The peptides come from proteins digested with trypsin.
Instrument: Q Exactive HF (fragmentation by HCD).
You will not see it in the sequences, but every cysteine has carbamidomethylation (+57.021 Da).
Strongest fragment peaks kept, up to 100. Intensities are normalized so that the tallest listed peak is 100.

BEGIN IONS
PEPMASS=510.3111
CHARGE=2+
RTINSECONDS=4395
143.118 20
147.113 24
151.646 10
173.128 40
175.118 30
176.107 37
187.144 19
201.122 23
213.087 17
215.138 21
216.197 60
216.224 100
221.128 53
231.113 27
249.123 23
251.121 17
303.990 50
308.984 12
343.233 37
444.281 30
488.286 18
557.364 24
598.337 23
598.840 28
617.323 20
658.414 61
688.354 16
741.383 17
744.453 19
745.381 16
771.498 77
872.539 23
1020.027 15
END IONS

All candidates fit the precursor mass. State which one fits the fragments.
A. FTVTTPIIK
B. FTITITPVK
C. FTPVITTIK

It's B: FTITITPVK.

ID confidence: 99%
Fragment matches: y1 at 147.113, a2 at 221.128, b2-H2O at 231.113, b2 at 249.123, y3 at 343.233, y4 at 444.281, y5 at 557.364, y6 at 658.414, y7 at 771.498, y8 at 872.539